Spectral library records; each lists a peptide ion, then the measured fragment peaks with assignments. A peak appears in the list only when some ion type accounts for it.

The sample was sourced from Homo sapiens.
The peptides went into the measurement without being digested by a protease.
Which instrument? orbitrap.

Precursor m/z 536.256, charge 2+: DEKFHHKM
84.081 → 24 = K-NH3 immonium
104.053 → 5 = M immonium
110.072 → 10 = H immonium
217.082 → 9 = a2+
245.077 → 4 = b2+
278.154 → 15 = y2+
415.212 → 17 = y3+
422.193 → 5 = int(FHH)
520.240 → 5 = b4+
527.252 → 5 = precursor-H2O++
550.289 → 11 = int(KFHH)
552.271 → 10 = y4+
657.299 → 9 = b5+
699.340 → 17 = y5+
766.365 → 6 = a6+
794.358 → 12 = b6+
827.436 → 28 = y6+
922.451 → 40 = b7+
938.466 → 18 = y7-H2O+
956.475 → 23 = y7+
1071.503 → 100 = precursor+
Confidence: very strong

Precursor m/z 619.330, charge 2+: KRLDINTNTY
86.097 → 23 = L/I immonium
87.056 → 11 = N immonium
136.076 → 25 = Y immonium
182.081 → 23 = y1+
188.103 → 8 = int(NT-CO)
216.098 → 22 = int(NT)
265.118 → 15 = y2-H2O+
283.129 → 44 = y2+
379.162 → 10 = y3-H2O+
380.145 → 7 = y3-NH3+
469.264 → 5 = b8-H2O++
513.316 → 25 = b4+
610.326 → 19 = precursor-H2O++
626.398 → 19 = b5+
723.413 → 7 = b6-NH3+
740.441 → 41 = b6+
813.494 → 8 = a7+
823.479 → 29 = b7-H2O+
824.469 → 8 = b7-NH3+
841.492 → 27 = b7+
938.503 → 35 = b8-NH3+
955.532 → 100 = b8+
1038.565 → 22 = b9-H2O+
1056.584 → 34 = b9+
1237.657 → 57 = precursor+
Confidence: very strong